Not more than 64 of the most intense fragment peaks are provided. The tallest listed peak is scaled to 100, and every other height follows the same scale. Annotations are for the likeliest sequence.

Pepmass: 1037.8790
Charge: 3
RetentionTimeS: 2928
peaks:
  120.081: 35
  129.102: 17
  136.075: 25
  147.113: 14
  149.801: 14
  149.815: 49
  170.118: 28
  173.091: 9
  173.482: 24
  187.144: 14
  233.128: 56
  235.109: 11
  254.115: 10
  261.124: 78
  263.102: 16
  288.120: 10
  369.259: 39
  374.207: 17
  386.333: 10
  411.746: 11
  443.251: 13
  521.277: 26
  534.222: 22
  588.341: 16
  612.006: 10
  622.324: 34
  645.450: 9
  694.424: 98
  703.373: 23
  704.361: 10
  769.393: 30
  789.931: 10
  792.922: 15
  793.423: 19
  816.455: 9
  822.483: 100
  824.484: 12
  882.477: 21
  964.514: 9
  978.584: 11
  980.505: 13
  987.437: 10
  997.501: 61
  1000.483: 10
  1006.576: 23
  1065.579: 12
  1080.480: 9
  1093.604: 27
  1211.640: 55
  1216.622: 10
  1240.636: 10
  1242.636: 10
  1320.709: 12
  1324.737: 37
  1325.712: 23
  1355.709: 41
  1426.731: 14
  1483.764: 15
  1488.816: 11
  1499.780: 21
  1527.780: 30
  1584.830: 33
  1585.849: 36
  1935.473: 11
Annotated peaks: 120.081 immonium F; 129.102 y(1)-H2O+; 136.075 immonium Y; 147.113 y(1)+; 173.091 AT internal; 233.128 PY-CO internal; 235.109 SF internal; 261.124 PY internal; 263.102 FD internal; 288.120 DAT internal; 369.259 b(3)+; 374.207 PYI internal; 411.746 b(7)++; 443.251 IK(+86.04)D internal; 521.277 y(4)+; 534.222 PSSFD internal; 588.341 PYIK(+86.04) internal; 622.324 y(5)+; 694.424 b(6)+; 769.393 y(6)+; 792.922 y(12)++; 793.423 y(12)++ 13C; 816.455 PYIK(+86.04)DL internal; 822.483 b(7)+; 882.477 y(7)+; 997.501 y(8)+; 1006.576 b(9)+; 1093.604 b(10)+; 1211.640 y(9)+; 1324.737 y(10)+; 1355.709 b(12)+; 1426.731 b(13)+; 1499.780 a(14)+; 1527.780 b(14)+; 1584.830 y(12)+
Candidate: VIRPLDQPSSFDATPYIK(+86.04)DLFTC(+57.02)TIK (0.90)
Mods: hydroxyisobutyrylation on K18 and carbamidomethylation on C23 | Monoisotopic mass: 3110.5998 Da | Precursor error: +4.9 ppm | Matched intensity: 71% | Bonds covered: 16 of 25 | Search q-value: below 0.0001 | From protein: Cullin-associated NEDD8-dissociated protein 1 (Cand1, Q6ZQ38) | Species: Mus musculus | Measured neutral mass: 3110.615 Da

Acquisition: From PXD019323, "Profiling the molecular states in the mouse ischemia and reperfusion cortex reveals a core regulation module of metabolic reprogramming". The biological material was derived from Mus musculus. The protease here was trypsin. The measurements used Q Exactive Plus as the mass spectrometer and HCD for fragmentation.